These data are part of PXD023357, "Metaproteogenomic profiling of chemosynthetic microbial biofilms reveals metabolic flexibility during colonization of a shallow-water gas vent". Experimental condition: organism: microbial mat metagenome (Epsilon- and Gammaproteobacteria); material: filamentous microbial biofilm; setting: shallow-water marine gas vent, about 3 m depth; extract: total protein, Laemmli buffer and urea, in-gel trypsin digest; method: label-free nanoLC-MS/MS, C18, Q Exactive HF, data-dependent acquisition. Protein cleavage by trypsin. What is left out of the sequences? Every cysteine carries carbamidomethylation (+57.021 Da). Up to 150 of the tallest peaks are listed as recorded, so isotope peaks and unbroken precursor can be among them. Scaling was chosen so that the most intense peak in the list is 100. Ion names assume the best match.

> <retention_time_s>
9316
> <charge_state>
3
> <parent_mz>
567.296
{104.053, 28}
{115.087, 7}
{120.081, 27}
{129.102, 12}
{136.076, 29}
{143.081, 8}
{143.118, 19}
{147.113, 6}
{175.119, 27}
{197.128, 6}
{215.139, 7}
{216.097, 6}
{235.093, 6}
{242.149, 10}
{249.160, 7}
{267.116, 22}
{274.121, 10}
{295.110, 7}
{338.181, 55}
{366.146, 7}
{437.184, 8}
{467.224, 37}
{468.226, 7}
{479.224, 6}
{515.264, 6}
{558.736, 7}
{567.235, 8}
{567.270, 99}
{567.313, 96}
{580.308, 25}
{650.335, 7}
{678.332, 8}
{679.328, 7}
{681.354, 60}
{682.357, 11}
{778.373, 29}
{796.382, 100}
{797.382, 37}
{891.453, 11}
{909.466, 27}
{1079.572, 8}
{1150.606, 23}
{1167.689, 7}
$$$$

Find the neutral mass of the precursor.
The expression (m/z − 1.00728) × 3 evaluates to 1698.866 Da.

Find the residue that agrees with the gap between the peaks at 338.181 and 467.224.
Subtraction gives 129.043, which matches the residue mass of glutamate (E) (129.043).

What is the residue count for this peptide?
15 amino acid residues.

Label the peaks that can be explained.
* 104.053 = imm. M
* 115.087 = a2
* 136.076 = imm. Y
* 143.081 = b2
* 175.119 = y1
* 197.128 = internal-TL-H2O
* 215.139 = internal-TL
* 242.149 = internal-IAG
* 267.116 = internal-MY-CO
* 274.121 = b3
* 295.110 = internal-MY
* 338.181 = y2
* 366.146 = internal-AMY
* 437.184 = b4
* 467.224 = y3
* 468.226 = y3 13C
* 580.308 = y4
* 650.335 = a7
* 678.332 = b7
* 681.354 = y5
* 682.357 = y5 13C
* 778.373 = y6-H2O
* 796.382 = y6
* 797.382 = y6 13C
* 891.453 = y7-H2O
* 909.466 = y7
* 1079.572 = y9
* 1150.606 = y10

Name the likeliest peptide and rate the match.
AAMYIAGLIDTLEYR [very high, 99%]

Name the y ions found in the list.
y1, y2, y3, y4, y5, y6, y7, y9 and y10.

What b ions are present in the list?
b2, b3, b4 and b7.

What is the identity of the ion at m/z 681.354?
The ion observed at m/z 681.354 is y5. It represents the last 5 residues (TLEYR), charge 1+.

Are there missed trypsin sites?
None present.